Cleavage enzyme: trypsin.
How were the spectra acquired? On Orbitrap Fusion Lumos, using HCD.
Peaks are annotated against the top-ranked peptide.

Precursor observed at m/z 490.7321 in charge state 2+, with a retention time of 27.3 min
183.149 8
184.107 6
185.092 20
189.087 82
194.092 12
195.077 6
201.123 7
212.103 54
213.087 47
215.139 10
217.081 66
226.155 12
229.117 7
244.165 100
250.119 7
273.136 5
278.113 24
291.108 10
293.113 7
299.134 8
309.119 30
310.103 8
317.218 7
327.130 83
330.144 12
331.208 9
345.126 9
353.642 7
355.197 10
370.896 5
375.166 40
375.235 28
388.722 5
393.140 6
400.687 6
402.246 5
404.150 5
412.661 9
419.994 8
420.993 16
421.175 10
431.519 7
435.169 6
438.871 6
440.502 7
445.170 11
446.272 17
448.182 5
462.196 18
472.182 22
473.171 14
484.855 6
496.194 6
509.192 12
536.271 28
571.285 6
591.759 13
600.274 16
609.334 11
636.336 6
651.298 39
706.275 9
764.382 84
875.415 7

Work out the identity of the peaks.
244.17 is y2, 536.27 is y4, 651.30 is y5, 764.38 is y6, 217.08 is b2, 226.16 is y2-H2O, 355.20 is y3-H2O, 875.42 is y7-H2O, 189.09 is a2

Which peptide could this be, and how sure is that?
SELDYEPK
Estimated confidence: 0.95

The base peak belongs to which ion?
The ion at m/z 244.165 is y2, corresponding to the last 2 residues (PK), charge 1+.

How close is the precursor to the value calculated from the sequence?
Error -0.2 ppm vs. calculated m/z 490.7322.